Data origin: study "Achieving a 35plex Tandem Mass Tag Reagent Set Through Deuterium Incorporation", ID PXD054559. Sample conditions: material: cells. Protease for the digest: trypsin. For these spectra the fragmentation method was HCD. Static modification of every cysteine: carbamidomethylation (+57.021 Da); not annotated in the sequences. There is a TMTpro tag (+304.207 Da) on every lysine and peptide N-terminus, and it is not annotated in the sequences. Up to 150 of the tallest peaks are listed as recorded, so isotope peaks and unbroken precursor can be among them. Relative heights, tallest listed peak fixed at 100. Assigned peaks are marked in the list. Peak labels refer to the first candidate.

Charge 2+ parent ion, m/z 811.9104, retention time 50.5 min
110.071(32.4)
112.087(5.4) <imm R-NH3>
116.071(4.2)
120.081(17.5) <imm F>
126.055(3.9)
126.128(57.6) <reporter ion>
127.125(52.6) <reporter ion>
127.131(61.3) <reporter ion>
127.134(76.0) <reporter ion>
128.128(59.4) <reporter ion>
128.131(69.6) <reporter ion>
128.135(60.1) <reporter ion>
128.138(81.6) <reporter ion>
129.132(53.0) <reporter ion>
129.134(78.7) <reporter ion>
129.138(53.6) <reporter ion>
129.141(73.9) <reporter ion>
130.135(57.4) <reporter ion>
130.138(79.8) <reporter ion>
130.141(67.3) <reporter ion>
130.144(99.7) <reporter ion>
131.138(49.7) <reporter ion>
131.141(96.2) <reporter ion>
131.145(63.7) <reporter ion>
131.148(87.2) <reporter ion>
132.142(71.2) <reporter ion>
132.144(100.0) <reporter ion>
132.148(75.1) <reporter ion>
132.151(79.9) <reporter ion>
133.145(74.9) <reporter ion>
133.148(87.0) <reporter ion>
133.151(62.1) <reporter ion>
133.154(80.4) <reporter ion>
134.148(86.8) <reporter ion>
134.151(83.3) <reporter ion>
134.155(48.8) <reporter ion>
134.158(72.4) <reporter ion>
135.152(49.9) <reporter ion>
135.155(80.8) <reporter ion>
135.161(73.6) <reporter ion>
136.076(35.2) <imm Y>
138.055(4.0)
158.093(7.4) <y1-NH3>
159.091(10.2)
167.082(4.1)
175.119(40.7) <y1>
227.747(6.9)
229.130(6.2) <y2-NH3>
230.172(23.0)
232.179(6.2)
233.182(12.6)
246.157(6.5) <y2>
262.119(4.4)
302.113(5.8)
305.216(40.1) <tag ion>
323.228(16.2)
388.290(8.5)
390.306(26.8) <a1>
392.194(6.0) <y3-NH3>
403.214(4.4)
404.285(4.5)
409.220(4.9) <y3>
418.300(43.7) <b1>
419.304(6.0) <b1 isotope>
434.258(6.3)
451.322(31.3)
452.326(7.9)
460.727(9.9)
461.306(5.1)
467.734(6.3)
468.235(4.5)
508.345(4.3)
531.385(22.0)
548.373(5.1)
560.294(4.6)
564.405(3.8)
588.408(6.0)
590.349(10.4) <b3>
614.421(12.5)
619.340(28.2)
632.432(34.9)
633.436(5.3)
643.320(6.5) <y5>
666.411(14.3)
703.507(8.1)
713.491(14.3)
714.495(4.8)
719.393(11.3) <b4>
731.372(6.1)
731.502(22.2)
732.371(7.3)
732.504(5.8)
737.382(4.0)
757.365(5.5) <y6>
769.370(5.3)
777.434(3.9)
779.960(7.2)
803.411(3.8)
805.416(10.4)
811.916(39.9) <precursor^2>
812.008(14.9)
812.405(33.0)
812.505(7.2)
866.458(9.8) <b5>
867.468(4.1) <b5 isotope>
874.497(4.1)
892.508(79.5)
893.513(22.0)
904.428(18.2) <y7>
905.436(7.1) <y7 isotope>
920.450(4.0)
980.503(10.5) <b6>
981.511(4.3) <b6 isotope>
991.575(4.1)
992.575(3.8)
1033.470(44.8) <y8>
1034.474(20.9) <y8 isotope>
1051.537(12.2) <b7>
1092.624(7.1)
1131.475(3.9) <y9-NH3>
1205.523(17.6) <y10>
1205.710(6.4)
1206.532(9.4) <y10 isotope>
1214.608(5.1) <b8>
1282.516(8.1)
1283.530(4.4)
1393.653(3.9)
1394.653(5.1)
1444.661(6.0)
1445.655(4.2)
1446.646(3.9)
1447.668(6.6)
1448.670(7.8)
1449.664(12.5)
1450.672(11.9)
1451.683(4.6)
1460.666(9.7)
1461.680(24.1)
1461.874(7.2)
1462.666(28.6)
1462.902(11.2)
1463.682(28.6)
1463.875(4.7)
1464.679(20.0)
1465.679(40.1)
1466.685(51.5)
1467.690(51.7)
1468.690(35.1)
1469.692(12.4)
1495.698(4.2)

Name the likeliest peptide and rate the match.
* IGDEFNAYYAR	0.99